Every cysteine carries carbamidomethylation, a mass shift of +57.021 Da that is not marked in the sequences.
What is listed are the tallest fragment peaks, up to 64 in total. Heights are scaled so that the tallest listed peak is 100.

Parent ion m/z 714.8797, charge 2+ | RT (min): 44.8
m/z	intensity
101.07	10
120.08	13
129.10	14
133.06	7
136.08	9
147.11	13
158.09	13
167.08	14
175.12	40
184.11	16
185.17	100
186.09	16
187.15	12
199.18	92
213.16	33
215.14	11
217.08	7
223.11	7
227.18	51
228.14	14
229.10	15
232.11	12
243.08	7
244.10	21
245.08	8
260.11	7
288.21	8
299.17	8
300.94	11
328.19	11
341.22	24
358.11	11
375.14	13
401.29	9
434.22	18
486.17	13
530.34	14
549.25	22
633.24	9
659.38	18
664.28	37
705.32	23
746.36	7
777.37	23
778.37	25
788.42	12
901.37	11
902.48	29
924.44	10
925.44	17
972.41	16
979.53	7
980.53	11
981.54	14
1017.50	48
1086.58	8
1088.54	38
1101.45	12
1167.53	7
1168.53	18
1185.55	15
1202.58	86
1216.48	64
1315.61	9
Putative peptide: ILNADNEEELIR (0.99)
Molecular formula: C60H101N17O23
Precursor error: +13.4 ppm
Share of listed intensity explained: 39%
Backbone bonds with an ion: 10 of 11
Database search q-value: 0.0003
Protein match: TerD family protein (RAK27_13140, A0AAW9K838)
Observed mass: 1427.745 Da
Order not shown by the fragments: none
Marked peaks:
175.12,y1 +R
288.21,y2 +I
401.29,y3 +L
530.34,y4 +E
659.38,y5 +E
788.42,y6 +E
902.48,y7 +N
1017.50,y8 +D
1088.54,y9 +A
1202.58,y10 +N
227.18,b2 +IL
341.22,b3 +N
158.09,y1-NH3
1185.55,y10-NH3
199.18,a2
299.17,int(LNA)

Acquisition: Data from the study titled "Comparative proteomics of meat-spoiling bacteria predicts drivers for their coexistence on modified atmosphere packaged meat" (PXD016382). Conditions of this sample: material: bacterial cells; medium: meat simulation medium; time: exponential growth phase. The protease used was trypsin. MS2 spectra: HCD, acquired on Q Exactive HF-X.